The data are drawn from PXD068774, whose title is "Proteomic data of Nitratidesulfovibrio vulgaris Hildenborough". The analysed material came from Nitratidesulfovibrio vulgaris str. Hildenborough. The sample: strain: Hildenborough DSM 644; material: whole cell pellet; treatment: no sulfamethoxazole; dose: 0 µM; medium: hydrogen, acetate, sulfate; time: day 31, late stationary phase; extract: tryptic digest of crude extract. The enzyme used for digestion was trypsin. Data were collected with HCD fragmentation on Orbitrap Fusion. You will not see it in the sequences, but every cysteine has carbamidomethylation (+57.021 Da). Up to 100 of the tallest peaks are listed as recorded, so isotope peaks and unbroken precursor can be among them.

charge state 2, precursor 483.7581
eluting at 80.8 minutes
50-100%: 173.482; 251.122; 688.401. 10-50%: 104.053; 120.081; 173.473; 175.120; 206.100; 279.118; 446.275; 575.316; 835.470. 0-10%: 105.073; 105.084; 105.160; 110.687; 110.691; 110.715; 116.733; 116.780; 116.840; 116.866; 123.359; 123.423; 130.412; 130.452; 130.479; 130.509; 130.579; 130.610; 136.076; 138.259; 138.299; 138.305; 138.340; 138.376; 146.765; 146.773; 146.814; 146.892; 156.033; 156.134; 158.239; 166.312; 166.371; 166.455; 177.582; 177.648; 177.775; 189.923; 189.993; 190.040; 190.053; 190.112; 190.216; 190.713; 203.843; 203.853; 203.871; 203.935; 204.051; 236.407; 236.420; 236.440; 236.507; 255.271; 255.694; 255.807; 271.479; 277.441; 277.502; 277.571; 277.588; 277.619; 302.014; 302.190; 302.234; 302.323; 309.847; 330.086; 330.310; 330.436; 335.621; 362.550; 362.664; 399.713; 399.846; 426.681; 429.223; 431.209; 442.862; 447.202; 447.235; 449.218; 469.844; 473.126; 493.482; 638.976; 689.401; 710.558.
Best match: MFLESLAR
ID confidence: confident, 99%
PTMs: none | Theoretical neutral mass: 965.5004 Da | Precursor error: +1.2 ppm | Intensity explained: 33% | Backbone bonds with an ion: 5 of 7 | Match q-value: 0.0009 | Stretches of unproven order: S5-A7
Explained peaks: 104.053 (Imm-M), 120.081 (Imm-F), 175.120 (y1+), 251.122 (a2+), 279.118 (b2+), 446.275 (y4+), 575.316 (y5+), 688.401 (y6+), 689.401 (y6+ isotope), 835.470 (y7+)